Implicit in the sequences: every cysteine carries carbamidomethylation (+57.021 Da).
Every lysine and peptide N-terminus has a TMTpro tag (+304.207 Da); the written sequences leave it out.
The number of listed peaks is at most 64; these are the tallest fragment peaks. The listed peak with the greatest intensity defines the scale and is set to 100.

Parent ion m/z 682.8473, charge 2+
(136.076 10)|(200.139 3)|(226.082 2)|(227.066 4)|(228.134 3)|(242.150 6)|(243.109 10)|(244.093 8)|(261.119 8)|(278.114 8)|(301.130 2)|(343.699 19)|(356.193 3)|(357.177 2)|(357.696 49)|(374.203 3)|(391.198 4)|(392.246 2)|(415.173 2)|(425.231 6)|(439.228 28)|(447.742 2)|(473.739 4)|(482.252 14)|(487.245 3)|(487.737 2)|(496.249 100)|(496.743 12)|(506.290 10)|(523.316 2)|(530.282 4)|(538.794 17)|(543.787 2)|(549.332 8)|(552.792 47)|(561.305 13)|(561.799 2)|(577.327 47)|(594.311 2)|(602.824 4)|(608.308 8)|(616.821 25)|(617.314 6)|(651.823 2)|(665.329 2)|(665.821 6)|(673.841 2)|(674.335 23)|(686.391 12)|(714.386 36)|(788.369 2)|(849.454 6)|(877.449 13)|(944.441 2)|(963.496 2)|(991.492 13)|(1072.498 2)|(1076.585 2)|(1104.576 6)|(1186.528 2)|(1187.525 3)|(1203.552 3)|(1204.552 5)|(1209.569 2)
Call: SNAHYNLQN
Chance of being right: 99%
Chemical formula: C52[13C]7H90N16[15N]2O19 | Calculated mass: 1363.6805 Da | Mass error: -0.3 ppm | Bonds covered: 8 of 8 | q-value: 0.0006 | Source protein: Spectrin beta chain, non-erythrocytic 1 (Sptbn1, Q62261) | Organism: Mus musculus | Observed mass: 1363.680 Da | Termini: one end was not made by the enzyme | Order not shown by the fragments: none
Explained peaks: 136.076 imm. Y; 200.139 int NL-CO; 228.134 int NL; 242.150 int LQ; 243.109 y2-H2O; 244.093 y2-NH3; 261.119 y2; 278.114 int YN; 301.130 int HY; 356.193 y3-H2O; 357.177 y3-NH3; 357.696 b4^2+; 374.203 y3; 391.198 int YNL; 392.246 b1; 415.173 int HYN; 439.228 b5^2+; 487.245 b6-H2O^2+; 487.737 b6-NH3^2+; 496.249 b6^2+; 506.290 b2; 543.787 b7-H2O^2+; 549.332 a3; 552.792 b7^2+; 577.327 b3; 608.308 b8-NH3^2+; 616.821 b8^2+; 673.841 precursor-H2O^2+; 674.335 precursor-NH3^2+; 686.391 a4; 714.386 b4; 788.369 y6; 849.454 a5; 877.449 b5; 963.496 a6; 991.492 b6; 1076.585 a7; 1104.576 b7

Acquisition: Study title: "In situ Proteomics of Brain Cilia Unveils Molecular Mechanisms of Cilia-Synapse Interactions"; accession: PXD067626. The material is from Mus musculus. The sample: extract: streptavidin-enriched biotinylated proteins; fraction: fraction 3. The enzyme used for digestion was trypsin. The fragmentation method was HCD.